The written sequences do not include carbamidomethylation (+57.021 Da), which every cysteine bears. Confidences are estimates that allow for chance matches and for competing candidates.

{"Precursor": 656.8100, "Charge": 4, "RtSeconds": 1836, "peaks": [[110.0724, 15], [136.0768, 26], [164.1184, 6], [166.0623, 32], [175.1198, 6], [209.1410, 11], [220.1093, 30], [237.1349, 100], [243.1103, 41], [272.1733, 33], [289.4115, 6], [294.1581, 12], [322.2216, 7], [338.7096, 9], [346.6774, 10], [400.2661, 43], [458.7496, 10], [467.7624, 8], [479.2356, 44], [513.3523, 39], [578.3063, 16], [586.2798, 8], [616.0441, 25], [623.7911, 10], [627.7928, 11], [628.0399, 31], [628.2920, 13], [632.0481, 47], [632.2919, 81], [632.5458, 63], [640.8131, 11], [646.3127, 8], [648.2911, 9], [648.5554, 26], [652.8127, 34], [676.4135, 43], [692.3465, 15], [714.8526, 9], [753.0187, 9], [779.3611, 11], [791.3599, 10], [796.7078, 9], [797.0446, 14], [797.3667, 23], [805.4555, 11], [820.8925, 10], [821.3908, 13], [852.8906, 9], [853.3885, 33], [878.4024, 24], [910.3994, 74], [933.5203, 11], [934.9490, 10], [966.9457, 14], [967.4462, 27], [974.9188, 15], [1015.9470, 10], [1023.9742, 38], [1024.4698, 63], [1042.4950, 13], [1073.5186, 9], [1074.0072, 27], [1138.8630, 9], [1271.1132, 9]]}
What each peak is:
y1 +R: 175.1198
y2 +P: 272.1733
y3 +K: 400.2661
y4 +I: 513.3523
y5 +Y: 676.4135
y5^2+: 338.7096
y6 +E: 805.4555
y7 +Q: 933.5203
y11^2+: 714.8526
y12^2+ +E: 779.3611
y13^2+ +M[Oxidation]: 852.8906
y15^2+ +LD: 966.9457
y16^2+ +N: 1023.9742
y17^2+ +V: 1073.5186
y20^3+ +GGQ: 796.7078
y21^4+ +H: 632.0481
b2 +VH: 237.1349
b3 +G: 294.1581
b5 +GQ: 479.2356
b6 +V: 578.3063
b7 +N: 692.3465
b7^2+: 346.6774
b16^2+: 910.3994
b17^2+ +E: 974.9188
y7-NH3^2+: 458.7496
y13-CH4SO^2+: 820.8925
y15-CH4SO^2+: 934.9490
a2: 209.1410
precursor-CH4SO^4+: 640.8131
internal GGQ: 243.1103
Imm-H: 110.0724
Imm-Y: 136.0768
y20^3+ isotope: 797.0446
y13-CH4SO^2+ isotope: 821.3908
y15^2+ isotope: 967.4462
y16^2+ isotope: 1024.4698
Proposed sequence: VHGGQVNLDM[Oxidation]EDHQDQEYIKPR (confidence 99%)
Mass error: +0.9 ppm
Observed mass: 2623.211 Da
Stretches of unproven order: G4-Q5, L8-D9, D12-D15

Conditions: The sample was sourced from Homo sapiens. The fragments were produced by HCD.